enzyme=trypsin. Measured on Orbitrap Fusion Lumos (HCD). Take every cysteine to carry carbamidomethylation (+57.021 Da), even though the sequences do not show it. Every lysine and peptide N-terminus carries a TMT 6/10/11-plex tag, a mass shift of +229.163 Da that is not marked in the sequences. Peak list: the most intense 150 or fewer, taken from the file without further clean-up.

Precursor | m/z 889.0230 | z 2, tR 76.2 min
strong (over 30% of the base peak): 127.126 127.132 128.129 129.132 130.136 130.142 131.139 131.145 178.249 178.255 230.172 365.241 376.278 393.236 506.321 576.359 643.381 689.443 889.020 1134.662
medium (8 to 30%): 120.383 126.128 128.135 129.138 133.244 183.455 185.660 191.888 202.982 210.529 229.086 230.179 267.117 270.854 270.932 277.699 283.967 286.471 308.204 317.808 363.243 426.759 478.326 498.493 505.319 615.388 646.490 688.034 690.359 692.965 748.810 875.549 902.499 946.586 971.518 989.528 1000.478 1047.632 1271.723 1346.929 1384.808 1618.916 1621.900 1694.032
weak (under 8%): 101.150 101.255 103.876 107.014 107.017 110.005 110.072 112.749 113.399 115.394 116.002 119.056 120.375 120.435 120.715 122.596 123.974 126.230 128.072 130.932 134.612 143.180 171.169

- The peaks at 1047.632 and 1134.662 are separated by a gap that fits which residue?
  The observed gap, 87.030, agrees with the residue mass of serine (S), 87.032.

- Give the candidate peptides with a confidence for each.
  YIHSTASVLAEK 99%

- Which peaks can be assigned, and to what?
  110.07: Imm-H | 126.13: tag reporter | 127.13: tag reporter | 127.13: tag reporter | 128.13: tag reporter | 128.14: tag reporter | 129.13: tag reporter | 129.14: tag reporter | 130.14: tag reporter | 130.14: tag reporter | 131.14: tag reporter | 131.15: tag reporter | 230.17: intact tag | 365.24: a1 | 376.28: y1 | 393.24: b1 | 478.33: a2 | 505.32: y2 | 506.32: b2 | 576.36: y3 | 615.39: a3 | 643.38: b3 | 689.44: y4 | 875.55: y6 | 889.02: precursor++ | 902.50: b6 | 946.59: y7 | 971.52: b7-H2O | 989.53: b7 | 1047.63: y8 | 1134.66: y9 | 1271.72: y10 | 1384.81: y11

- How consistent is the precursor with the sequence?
  m/z (calc) = 889.0166; error = +7.2 ppm.

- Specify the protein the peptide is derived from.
  Peptidase M42 family protein (Dhaf_2767, B8FX72), residues 305 to 316.